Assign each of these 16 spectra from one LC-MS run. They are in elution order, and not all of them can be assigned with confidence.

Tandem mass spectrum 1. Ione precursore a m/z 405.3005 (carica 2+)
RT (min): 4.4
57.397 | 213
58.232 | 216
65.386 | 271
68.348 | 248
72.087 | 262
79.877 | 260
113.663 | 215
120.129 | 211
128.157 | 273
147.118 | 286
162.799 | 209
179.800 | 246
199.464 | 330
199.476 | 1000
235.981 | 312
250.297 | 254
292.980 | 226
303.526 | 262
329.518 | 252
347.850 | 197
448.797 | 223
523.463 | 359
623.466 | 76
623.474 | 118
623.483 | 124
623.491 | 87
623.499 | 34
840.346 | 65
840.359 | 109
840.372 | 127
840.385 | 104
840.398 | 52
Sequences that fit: no peptide assigned

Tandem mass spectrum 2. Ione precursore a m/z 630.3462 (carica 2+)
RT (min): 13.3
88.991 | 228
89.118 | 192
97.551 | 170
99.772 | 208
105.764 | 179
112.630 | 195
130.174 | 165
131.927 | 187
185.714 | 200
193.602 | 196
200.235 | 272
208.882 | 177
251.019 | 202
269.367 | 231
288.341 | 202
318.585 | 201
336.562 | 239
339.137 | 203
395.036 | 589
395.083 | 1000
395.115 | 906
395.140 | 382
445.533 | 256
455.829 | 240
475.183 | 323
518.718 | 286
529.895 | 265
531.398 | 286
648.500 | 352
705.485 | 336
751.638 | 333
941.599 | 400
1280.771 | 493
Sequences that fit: unknown

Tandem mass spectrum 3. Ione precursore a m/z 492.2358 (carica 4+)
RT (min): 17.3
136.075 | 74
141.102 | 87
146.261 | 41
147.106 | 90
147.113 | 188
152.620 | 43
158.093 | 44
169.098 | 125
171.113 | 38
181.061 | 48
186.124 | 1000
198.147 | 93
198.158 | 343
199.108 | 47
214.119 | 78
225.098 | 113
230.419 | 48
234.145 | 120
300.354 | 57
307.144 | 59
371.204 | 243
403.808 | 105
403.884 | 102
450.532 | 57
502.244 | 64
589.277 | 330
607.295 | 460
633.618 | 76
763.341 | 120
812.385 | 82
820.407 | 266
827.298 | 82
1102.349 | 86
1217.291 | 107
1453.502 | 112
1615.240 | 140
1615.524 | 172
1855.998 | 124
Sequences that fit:
* NVSERPHPTGQSSSMHSK	90%
Calculated monoisotopic mass: 1964.9123 Da
Share of listed intensity explained: 48%
Peak labels: 186.124 a2, 589.277 y5, 820.407 b7, 371.204 y3, 147.113 y1, 763.341 y7, 234.145 y2, 225.098 int. HS, 214.119 b2, 502.244 y4, 199.108 int. PT, 171.113 int. PT-CO

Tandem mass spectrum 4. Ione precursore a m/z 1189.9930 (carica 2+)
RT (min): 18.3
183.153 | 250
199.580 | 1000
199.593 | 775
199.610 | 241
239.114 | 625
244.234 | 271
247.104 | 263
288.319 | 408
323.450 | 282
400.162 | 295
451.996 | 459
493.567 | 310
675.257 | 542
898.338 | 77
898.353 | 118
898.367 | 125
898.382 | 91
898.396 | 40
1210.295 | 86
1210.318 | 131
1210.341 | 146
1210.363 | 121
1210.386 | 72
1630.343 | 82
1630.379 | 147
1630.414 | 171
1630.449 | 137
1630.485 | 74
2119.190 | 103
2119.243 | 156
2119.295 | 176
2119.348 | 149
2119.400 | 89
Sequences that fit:
* HTSTGQNGDGSTGTGSMKPEDSNN	60%
Peak labels: 239.114 b2, 675.257 y6, 247.104 y2, 898.367 b9

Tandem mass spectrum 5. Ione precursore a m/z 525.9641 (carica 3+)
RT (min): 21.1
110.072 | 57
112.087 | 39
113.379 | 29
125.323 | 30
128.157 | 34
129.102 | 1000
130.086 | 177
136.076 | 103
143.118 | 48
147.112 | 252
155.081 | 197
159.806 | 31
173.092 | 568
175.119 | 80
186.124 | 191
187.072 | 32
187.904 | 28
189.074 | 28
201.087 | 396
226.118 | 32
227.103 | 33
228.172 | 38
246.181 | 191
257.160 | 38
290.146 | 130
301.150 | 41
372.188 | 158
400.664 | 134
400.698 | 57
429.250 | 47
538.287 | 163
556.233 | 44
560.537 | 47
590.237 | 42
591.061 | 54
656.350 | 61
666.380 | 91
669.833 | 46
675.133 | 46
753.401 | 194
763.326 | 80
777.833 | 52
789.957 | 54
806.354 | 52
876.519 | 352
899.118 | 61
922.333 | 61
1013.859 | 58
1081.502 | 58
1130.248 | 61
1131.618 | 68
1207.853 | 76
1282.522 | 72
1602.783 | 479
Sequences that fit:
* AEAGKDKPIKYEVK	90%
Calculated monoisotopic mass: 1574.8668 Da
Share of listed intensity explained: 54%
Peak labels: 129.102 y1-H2O, 173.092 a2, 201.087 b2, 876.519 y7, 147.112 y1, 246.181 y2, 130.086 y1-NH3, 538.287 y4, 372.188 int. AGKD, 136.076 imm. Y, 666.380 y5, 301.150 int. GKD, 257.160 int. AGK, 228.172 y2-H2O

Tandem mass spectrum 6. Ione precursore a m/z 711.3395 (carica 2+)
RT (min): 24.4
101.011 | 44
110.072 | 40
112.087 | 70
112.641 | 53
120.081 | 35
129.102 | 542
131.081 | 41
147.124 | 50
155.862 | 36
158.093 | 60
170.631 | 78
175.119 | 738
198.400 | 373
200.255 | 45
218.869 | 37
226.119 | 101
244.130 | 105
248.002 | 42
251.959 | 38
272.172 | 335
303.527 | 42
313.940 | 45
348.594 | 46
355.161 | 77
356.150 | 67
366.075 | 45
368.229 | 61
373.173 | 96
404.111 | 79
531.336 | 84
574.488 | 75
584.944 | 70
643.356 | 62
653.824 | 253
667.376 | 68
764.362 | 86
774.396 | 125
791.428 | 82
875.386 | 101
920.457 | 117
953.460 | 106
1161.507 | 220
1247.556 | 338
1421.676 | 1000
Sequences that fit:
* DKEEEMESLRR	99%
Calculated monoisotopic mass: 1420.6616 Da
Share of listed intensity explained: 54%
Peak labels: 1421.676 p, 175.119 y1, 1247.556 b10, 653.824 y10²⁺, 774.396 y6-NH3, 920.457 y7, 244.130 b2, 226.119 b2-H2O, 373.173 b3, 531.336 y4, 791.428 y6, 355.161 b3-H2O, 112.087 imm. R-NH3, 356.150 b3-NH3, 643.356 y5-NH3, 158.093 y1-NH3

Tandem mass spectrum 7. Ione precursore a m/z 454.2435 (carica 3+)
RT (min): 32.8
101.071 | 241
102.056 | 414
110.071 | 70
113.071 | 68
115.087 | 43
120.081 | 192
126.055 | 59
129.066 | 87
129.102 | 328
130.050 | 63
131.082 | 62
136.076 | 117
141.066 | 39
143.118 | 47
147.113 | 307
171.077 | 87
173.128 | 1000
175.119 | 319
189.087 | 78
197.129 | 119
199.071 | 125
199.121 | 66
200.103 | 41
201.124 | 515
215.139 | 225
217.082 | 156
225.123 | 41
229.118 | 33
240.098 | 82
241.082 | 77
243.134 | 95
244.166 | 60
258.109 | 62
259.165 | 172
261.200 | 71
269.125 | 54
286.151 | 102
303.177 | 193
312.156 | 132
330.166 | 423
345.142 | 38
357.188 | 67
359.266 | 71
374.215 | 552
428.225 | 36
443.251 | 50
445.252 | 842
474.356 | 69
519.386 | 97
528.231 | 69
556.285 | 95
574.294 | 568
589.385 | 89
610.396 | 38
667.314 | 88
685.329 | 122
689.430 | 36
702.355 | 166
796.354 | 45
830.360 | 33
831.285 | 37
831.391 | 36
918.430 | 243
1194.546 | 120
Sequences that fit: unassigned

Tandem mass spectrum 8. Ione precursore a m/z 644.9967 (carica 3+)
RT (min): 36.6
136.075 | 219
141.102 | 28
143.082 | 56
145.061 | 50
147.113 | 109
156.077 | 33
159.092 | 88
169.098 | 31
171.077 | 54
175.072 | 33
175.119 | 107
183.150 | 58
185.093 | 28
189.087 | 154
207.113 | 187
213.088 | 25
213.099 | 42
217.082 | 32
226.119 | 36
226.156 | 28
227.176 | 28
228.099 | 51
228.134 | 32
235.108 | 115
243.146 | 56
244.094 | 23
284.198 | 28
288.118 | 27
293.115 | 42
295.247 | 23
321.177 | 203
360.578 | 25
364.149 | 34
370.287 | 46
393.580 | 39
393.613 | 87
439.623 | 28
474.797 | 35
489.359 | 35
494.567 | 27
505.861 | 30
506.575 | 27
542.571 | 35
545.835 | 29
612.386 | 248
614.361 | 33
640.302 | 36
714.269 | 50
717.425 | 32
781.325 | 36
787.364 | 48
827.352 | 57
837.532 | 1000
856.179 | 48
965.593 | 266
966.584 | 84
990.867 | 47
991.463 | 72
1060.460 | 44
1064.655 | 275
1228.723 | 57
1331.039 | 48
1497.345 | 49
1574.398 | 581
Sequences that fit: unidentified

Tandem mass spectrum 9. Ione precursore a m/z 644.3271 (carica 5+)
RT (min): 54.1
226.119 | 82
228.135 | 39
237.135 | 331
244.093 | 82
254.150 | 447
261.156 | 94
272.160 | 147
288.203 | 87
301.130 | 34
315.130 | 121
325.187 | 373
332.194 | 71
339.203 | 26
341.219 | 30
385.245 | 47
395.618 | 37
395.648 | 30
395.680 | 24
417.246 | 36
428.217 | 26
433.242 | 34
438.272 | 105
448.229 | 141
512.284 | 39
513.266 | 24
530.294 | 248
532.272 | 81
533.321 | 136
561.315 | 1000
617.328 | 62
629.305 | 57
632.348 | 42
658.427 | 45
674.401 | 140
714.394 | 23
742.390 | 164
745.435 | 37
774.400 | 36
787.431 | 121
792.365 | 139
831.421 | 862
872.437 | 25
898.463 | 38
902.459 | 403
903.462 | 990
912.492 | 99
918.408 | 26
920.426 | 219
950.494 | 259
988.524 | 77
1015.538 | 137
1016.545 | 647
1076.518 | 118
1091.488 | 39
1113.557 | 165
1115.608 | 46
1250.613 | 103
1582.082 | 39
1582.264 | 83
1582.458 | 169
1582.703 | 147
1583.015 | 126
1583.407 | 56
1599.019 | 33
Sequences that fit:
* VHPNLIADQIEMNHNQLHYYGLSPTANK	90%
Calculated monoisotopic mass: 3216.5775 Da
Share of listed intensity explained: 40%
Peak labels: 561.315 b5, 325.187 int. PNL, 237.135 b2, 950.494 y9, 530.294 y5, 1113.557 y10, 272.160 b5-H2O²⁺, 448.229 b4, 674.401 b6, 533.321 a5, 315.130 int. ADQ, 787.431 y8, 438.272 int. PNLI, 1250.613 y11, 261.156 y2, 988.524 b9, 332.194 y3, 617.328 y6, 512.284 y5-H2O, 745.435 b7, 433.242 y4, 341.219 int. NLI, 428.217 int. IADQ, 513.266 y5-NH3

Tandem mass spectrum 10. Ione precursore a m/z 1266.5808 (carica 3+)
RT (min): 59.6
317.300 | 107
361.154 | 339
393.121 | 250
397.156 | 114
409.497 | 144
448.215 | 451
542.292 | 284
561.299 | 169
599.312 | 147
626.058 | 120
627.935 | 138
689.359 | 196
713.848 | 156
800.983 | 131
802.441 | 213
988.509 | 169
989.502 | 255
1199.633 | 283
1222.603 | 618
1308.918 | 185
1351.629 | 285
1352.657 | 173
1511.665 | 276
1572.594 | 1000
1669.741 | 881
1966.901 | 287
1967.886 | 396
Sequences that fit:
* TQMAC[+57.0215]GGSVQTTVHGLSDNALGTC[+57.0215]ESFGEIQIGSER	90%
Calculated monoisotopic mass: 3796.7091 Da
Share of listed intensity explained: 51%
Peak labels: 1669.741 y15, 1222.603 y11, 448.215 y4, 1967.886 y18, 361.154 b3, 1351.629 y12, 1511.665 y13, 802.441 y7, 689.359 y6, 561.299 y5, 988.509 y9

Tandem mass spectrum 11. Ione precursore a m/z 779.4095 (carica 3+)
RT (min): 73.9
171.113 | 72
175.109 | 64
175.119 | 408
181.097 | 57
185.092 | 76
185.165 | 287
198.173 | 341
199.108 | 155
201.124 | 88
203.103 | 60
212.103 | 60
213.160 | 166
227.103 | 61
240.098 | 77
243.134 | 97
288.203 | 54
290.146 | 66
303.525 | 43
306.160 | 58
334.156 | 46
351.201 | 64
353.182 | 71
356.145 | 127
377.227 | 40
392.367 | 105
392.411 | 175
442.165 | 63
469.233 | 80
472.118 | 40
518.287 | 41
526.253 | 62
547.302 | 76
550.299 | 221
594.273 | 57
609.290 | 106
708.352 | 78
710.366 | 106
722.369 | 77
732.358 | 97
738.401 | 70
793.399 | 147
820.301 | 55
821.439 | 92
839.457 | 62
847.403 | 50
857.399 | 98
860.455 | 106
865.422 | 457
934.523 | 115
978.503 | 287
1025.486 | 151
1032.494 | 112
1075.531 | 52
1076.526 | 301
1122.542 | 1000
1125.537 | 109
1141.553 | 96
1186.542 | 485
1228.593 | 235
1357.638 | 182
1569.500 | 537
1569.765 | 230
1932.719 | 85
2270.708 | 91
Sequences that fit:
* IVLGPEELTVVPTMM[+15.9949]YC[+57.0215]VIR	85%
Calculated monoisotopic mass: 2335.1990 Da
Share of listed intensity explained: 36%
Peak labels: 1122.542 y9-CH4SO, 1186.542 y9, 175.119 y1, 185.165 a2, 213.160 b2, 1025.486 y8-CH4SO, 793.399 y6-CH4SO, 356.145 int. PEE, 934.523 b9-H2O, 710.366 y5, 857.399 y6, 547.302 y4, 738.401 b7, 288.203 y2

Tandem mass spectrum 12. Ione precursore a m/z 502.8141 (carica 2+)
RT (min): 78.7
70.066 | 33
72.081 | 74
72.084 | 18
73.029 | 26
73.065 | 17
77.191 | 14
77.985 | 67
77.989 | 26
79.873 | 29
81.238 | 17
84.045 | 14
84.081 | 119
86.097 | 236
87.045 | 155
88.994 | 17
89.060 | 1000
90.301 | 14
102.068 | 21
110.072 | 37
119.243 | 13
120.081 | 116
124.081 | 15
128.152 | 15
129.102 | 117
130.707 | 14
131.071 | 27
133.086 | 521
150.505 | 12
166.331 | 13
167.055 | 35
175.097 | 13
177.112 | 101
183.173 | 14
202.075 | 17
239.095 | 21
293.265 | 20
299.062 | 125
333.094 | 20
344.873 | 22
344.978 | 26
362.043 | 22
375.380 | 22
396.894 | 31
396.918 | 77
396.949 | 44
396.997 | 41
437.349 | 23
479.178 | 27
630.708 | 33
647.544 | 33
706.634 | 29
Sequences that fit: no reliable match

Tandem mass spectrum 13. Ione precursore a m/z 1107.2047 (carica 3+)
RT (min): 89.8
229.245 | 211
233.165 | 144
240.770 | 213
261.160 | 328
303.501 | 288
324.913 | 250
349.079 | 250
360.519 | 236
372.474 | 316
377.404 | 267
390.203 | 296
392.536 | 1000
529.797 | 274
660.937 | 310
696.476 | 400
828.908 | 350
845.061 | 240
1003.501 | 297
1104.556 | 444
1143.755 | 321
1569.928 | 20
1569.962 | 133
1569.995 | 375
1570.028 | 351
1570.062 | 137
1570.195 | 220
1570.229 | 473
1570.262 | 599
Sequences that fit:
* FLEIYKDEAERFDTVLMDTTEELEQVR	60%
Peak labels: 1104.556 y9, 828.908 b13²⁺, 261.160 b2, 1003.501 y8, 390.203 b3, 233.165 a2

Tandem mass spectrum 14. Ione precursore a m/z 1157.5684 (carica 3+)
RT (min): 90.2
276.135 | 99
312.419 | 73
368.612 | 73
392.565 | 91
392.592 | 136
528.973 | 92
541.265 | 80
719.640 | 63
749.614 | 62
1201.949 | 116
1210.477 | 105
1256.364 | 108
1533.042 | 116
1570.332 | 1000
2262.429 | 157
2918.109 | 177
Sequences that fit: unknown

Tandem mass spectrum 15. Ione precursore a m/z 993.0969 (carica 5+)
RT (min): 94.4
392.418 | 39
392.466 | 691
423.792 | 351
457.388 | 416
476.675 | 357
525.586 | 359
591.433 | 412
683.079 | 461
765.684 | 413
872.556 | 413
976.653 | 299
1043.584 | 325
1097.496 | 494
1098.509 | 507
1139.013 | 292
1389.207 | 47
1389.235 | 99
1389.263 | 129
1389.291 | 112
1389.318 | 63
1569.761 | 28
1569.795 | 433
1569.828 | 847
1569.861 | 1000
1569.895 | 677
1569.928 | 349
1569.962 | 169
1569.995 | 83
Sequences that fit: no peptide assigned

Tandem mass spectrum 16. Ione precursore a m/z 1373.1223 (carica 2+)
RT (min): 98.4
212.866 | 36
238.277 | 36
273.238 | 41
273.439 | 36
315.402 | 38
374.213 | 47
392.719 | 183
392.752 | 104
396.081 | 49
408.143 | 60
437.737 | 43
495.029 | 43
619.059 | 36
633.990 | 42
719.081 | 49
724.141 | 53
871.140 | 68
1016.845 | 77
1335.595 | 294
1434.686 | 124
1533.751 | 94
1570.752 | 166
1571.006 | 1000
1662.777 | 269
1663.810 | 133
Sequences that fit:
* YDEMVDAMKEVVEMAEELTVEER	60%
Peak labels: 1335.595 y11, 1662.777 y14, 1434.686 y12, 1533.751 y13, 408.143 b3

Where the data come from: Sampled organism(s): Schistosoma mansoni. Experimental condition: material: esophageal fragment; time: adult, 45 days after mouse infection. Proteins were cut into peptides with trypsin.